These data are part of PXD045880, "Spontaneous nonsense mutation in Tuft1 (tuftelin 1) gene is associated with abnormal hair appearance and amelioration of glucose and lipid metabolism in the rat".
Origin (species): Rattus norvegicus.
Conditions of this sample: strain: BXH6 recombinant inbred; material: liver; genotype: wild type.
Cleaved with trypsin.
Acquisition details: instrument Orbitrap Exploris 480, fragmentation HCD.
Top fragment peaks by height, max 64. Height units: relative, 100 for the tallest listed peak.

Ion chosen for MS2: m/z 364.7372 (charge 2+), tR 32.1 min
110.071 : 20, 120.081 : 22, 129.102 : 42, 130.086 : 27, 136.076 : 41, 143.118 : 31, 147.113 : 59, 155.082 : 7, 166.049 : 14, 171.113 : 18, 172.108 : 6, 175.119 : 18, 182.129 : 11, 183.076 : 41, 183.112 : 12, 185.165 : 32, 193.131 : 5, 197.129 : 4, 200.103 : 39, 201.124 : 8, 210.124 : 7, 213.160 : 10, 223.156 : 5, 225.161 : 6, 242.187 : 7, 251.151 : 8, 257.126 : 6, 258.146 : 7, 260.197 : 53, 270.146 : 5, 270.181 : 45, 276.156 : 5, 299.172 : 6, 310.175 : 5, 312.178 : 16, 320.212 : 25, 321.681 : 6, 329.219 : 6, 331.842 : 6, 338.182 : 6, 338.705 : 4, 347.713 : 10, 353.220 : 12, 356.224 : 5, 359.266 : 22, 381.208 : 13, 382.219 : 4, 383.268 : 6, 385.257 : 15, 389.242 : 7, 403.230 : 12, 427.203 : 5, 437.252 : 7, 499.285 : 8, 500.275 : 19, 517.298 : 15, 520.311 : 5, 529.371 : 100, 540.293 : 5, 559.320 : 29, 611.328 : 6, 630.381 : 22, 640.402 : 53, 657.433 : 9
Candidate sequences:
- AQGIVLK, 99%
Chemical formula: C33H61N9O9
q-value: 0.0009
Taxon: Rattus norvegicus
Order not fixed by the main ion series: none
Peak identities:
  129.10 y1-H2O+
  130.09 y1-NH3+
  147.11 y1+
  172.11 a2+
  183.08 b2-NH3+
  200.10 b2+
  242.19 y2-H2O+
  257.13 b3+
  260.20 y2+
  270.18 internal GIV
  299.17 internal QGI
  329.22 y6++
  356.22 precursor-NH3++
  359.27 y3+
  383.27 internal GIVL
  529.37 y5+
  640.40 y6-NH3+
  657.43 y6+